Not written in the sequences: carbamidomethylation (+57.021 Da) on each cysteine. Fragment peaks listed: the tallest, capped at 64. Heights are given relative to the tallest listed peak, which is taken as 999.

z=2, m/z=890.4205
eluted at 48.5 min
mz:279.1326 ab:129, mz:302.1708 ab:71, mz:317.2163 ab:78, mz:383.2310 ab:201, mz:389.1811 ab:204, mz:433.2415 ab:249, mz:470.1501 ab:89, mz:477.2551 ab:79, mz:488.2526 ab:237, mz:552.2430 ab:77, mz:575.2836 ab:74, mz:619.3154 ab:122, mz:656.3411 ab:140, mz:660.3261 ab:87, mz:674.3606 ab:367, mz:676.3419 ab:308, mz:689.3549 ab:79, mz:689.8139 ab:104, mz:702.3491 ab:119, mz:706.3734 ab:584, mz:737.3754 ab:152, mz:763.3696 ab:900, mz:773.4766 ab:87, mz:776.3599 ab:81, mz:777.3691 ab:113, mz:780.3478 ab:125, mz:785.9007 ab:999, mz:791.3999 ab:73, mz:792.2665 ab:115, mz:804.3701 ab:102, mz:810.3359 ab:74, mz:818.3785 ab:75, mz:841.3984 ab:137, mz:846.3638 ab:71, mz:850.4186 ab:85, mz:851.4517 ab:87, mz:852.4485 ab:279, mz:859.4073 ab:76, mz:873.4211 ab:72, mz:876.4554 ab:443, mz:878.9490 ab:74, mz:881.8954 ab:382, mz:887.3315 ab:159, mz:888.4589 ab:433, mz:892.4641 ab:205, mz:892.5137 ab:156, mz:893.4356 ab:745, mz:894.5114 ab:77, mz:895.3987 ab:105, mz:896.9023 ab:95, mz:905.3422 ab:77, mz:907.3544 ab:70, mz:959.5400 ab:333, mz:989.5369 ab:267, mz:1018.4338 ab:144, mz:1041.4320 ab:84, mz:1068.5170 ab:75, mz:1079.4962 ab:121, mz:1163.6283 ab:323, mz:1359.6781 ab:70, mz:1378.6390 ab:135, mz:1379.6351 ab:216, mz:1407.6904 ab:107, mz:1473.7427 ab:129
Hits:
1) ENEDEGFGETEILAVK, probable, 90%
Monoisotopic mass: 1778.8210 Da | Precursor mass error: +3.0 ppm
Ion assignments:
y(3): 317.2163
y(7): 773.4766
y(9): 959.5400
y(11): 1163.6283
y(13): 1407.6904
b(4)-H2O: 470.1501
precursor-NH3++: 881.8954

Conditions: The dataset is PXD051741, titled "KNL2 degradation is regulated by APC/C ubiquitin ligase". The sample was obtained from Arabidopsis thaliana. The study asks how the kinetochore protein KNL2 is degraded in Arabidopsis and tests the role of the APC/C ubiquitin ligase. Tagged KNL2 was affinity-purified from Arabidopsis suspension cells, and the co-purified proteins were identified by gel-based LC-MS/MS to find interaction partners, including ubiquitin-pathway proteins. Experimental condition: extract: IgG bead affinity purification, in-gel tryptic digest. Enzyme used for proteolysis: trypsin. The instrument used was maXis.